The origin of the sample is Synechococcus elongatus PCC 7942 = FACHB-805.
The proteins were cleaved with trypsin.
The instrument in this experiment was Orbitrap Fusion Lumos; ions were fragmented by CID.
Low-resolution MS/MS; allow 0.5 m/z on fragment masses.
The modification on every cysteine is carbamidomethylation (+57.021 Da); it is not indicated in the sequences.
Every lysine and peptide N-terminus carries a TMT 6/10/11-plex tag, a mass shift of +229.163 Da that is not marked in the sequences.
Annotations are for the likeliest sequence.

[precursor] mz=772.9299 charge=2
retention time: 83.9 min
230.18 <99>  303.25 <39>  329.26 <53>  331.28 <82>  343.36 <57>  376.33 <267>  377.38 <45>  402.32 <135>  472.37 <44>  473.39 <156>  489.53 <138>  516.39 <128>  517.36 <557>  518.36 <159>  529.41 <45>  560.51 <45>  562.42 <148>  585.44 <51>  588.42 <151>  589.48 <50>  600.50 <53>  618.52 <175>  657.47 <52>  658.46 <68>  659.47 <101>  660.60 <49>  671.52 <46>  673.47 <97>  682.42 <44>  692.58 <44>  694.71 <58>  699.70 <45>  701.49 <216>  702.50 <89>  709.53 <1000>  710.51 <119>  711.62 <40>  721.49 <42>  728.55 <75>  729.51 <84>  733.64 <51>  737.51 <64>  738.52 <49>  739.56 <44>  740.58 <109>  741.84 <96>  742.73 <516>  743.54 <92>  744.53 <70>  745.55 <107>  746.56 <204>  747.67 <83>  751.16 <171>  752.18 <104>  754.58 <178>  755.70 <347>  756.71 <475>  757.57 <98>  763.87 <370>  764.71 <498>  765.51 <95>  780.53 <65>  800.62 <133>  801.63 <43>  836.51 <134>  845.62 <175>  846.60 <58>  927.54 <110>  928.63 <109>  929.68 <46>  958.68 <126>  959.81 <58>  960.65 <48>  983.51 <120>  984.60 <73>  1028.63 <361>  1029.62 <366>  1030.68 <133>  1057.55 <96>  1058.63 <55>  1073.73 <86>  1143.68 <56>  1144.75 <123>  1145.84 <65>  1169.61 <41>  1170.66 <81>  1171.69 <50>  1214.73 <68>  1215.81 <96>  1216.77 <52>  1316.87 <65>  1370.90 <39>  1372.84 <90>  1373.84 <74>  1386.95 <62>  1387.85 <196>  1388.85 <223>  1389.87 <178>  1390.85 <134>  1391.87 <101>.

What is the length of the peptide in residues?
9 residues long.

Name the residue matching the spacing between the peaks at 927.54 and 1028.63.
The peaks are 101.09 apart, matching threonine (T) with residue mass 101.05.

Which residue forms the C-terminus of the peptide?
Lysine, i.e. K.

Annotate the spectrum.
376.33	y1
562.42	y2
709.53	y3
780.53	y4
927.54	y5
1028.63	y6
1143.68	y7
1214.73	y8
331.28	b1
402.32	b2
517.36	b3
618.52	b4
836.51	b6
983.51	b7
1169.61	b8
600.50	b4-H2O
303.25	a1
737.51	a5
763.87	precursor-H2O++
377.38	y1 iso1
518.36	b3 iso1
710.51	y3 iso1
984.60	b7 iso1

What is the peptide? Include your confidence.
{"TADTFAFWK": "99%"}

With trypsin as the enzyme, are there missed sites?
Missed cleavages: none.

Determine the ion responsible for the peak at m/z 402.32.
At m/z 402.32: b2, corresponding to the first 2 residues (TA), charge 1+.

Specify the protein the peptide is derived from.
Uncharacterized FAD-dependent dehydrogenase (Synpcc7942_1262, Q31NS7), residues 135 to 143.